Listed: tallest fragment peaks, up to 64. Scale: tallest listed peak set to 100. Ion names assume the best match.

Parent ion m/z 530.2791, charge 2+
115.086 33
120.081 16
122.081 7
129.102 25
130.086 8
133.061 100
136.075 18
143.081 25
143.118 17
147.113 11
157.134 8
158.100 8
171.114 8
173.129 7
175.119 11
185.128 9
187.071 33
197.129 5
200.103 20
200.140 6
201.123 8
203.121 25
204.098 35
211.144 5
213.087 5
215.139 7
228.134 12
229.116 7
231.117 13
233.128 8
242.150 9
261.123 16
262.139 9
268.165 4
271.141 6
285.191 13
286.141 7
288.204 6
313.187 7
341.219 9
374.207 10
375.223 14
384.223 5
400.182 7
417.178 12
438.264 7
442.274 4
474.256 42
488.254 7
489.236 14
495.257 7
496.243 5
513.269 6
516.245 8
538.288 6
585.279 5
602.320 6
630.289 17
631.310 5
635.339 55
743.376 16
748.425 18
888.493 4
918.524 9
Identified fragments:
ion	m/z
y1 +N	133.061
y2 +A	204.098
b2 +MV	231.117
b4 +EG	417.178
b5 +V	516.245
b6 +N	630.289
b7 +I	743.376
y2-17	187.071
a2	203.121
a5	488.254
int. GVN	271.141
int. VEG	286.141
int. NIL	341.219
int. GVNI	384.223
int. EGVN	400.182
Potential peptides:
1. MVEGVNILAN (0.99)
PTMs: none | Calculated mass: 1058.5430 Da | Mass error: +0.6 ppm | Explained intensity: 34% | Neutral mass: 1058.544 Da | Specificity: one end was not made by the enzyme | Order taken from the database: M1-V2, E3-G4

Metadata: Sample from Cupriavidus metallidurans CH34. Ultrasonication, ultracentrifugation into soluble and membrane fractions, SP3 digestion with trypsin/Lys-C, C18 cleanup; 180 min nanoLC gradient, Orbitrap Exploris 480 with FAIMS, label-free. Experimental condition: medium: Tris-buffered mineral salt medium with sodium gluconate. Protein cleavage by trypsin. Acquisition: HCD on Orbitrap Exploris 480.